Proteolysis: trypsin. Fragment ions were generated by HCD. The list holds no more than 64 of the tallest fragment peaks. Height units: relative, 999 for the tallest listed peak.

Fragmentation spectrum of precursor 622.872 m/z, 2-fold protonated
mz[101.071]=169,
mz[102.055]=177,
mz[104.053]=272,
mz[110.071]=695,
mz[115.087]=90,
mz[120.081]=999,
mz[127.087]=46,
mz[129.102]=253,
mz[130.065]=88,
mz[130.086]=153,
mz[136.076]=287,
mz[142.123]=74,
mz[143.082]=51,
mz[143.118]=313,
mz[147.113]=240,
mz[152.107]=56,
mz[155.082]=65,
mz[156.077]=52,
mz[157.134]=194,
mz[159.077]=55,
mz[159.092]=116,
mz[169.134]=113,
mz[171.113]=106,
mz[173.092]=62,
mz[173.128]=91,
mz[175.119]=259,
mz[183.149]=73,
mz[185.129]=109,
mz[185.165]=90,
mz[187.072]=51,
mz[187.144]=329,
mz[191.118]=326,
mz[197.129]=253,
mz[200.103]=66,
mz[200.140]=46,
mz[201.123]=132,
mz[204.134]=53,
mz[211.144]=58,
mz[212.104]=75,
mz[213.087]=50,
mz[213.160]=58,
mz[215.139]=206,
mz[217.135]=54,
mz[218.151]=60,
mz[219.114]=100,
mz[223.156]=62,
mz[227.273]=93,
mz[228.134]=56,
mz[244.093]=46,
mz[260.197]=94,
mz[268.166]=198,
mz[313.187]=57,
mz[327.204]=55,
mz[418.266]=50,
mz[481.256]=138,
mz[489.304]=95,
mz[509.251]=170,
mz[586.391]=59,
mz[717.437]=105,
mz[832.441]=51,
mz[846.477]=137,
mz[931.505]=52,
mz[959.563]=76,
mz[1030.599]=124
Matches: {"LTALEMINVLK": 0.99}
Elemental formula: C56H101N13O16S | Intensity explained: 30% | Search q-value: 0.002 | Order not shown by the fragments: L1-T2, I7-V9
Annotated peaks:
mz[101.071]=169 (none),
mz[102.055]=177 (immonium E),
mz[104.053]=272 (immonium M),
mz[110.071]=695 (none),
mz[115.087]=90 (none),
mz[120.081]=999 (none),
mz[127.087]=46 (none),
mz[129.102]=253 (y1-H2O),
mz[130.065]=88 (none),
mz[130.086]=153 (y1-NH3),
mz[136.076]=287 (none),
mz[142.123]=74 (none),
mz[143.082]=51 (none),
mz[143.118]=313 (none),
mz[147.113]=240 (y1),
mz[152.107]=56 (none),
mz[155.082]=65 (none),
mz[156.077]=52 (none),
mz[157.134]=194 (none),
mz[159.077]=55 (none),
mz[159.092]=116 (none),
mz[169.134]=113 (none),
mz[171.113]=106 (none),
mz[173.092]=62 (none),
mz[173.128]=91 (none),
mz[175.119]=259 (none),
mz[183.149]=73 (none),
mz[185.129]=109 (none),
mz[185.165]=90 (none),
mz[187.072]=51 (none),
mz[187.144]=329 (a2),
mz[191.118]=326 (none),
mz[197.129]=253 (b2-H2O),
mz[200.103]=66 (none),
mz[200.140]=46 (none),
mz[201.123]=132 (none),
mz[204.134]=53 (none),
mz[211.144]=58 (none),
mz[212.104]=75 (none),
mz[213.087]=50 (none),
mz[213.160]=58 (none),
mz[215.139]=206 (b2),
mz[217.135]=54 (none),
mz[218.151]=60 (none),
mz[219.114]=100 (none),
mz[223.156]=62 (none),
mz[227.273]=93 (none),
mz[228.134]=56 (none),
mz[244.093]=46 (none),
mz[260.197]=94 (y2),
mz[268.166]=198 (b3-H2O),
mz[313.187]=57 (none),
mz[327.204]=55 (int. INV),
mz[418.266]=50 (none),
mz[481.256]=138 (none),
mz[489.304]=95 (none),
mz[509.251]=170 (none),
mz[586.391]=59 (y5),
mz[717.437]=105 (y6),
mz[832.441]=51 (none),
mz[846.477]=137 (y7),
mz[931.505]=52 (none),
mz[959.563]=76 (y8),
mz[1030.599]=124 (y9)